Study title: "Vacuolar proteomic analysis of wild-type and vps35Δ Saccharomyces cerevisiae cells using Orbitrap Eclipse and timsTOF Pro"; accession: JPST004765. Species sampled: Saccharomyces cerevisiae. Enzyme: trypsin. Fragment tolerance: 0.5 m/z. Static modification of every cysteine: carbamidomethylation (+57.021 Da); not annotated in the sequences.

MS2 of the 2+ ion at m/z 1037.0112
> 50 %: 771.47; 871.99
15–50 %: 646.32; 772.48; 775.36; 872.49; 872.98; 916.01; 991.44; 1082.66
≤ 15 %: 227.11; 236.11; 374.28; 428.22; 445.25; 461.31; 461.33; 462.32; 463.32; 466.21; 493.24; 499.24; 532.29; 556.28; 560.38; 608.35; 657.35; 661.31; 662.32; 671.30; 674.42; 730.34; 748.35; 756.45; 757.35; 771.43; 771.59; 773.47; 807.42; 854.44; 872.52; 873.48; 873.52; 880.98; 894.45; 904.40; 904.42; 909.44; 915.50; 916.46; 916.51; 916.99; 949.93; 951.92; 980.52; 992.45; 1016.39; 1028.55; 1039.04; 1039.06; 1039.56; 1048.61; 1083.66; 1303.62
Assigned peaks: [(227.11, "b2-NH3"), (374.28, "y3"), (428.22, "b4"), (461.31, "y4"), (499.24, "b5"), (560.38, "y5"), (646.32, "b6"), (657.35, "y6-NH3"), (674.42, "y6"), (757.35, "b7-H2O"), (771.47, "y7"), (775.36, "b7"), (854.44, "y8-H2O"), (871.99, "y16²⁺"), (872.49, "y8"), (904.40, "b8"), (915.50, "y17²⁺"), (991.44, "b9"), (992.45, "b9 isotope"), (1082.66, "y10"), (1083.66, "y10 isotope")]
Sequence: NESPAFEESPLTPNVSNLK (confidence 0.99)
Calculated monoisotopic mass: 2072.0062 Da | Mass error: +0.8 ppm | Bond coverage: 14 of 18 | Source protein: Protein ORM2 (ORM2, Q06144) | Residues: 7-25 | Organism: Saccharomyces cerevisiae | Order taken from the database: N1-E2, P10-L11, N17-K19